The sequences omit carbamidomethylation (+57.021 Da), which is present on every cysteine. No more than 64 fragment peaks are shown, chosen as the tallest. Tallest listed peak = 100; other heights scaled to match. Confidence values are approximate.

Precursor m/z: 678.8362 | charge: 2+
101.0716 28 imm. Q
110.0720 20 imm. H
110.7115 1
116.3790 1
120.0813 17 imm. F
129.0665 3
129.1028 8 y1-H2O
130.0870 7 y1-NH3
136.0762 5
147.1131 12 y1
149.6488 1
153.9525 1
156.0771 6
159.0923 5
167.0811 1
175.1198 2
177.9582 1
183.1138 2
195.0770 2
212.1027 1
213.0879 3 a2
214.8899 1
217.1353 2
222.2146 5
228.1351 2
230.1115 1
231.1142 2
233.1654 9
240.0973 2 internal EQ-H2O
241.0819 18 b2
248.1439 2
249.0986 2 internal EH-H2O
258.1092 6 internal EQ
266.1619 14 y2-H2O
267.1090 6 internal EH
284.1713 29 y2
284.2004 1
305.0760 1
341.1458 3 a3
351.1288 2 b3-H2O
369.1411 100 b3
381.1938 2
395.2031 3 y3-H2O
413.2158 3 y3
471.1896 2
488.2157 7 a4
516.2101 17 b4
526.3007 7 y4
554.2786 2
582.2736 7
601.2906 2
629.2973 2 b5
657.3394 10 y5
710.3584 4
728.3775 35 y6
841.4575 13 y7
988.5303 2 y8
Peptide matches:
1. (pyro)-QEQFIAMLEHK: secure, 99%
Modifications: cyclisation to pyroglutamate on the N-terminus | Theoretical neutral mass: 1355.6544 Da | Matched intensity: 83% | Backbone bonds with an ion: 9 of 10 | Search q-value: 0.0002 | Protein: Uncharacterized protein (SMACR_06902, A0A8S8ZYG8) | Position in protein: 366-376 | Taxon: Sordaria macrospora | Residues the ladder does not order: Q1-E2

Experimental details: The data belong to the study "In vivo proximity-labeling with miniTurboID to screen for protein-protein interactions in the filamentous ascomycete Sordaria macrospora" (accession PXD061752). Sample origin: Sordaria macrospora. Sample details: material: mycelium, biotin affinity-enriched proteins; medium: Biomalt maize medium. Digestion was done with trypsin. The mass spectrometer was Q Exactive HF. Where isotope peaks gave a fragment's charge, it was converted to its singly charged m/z.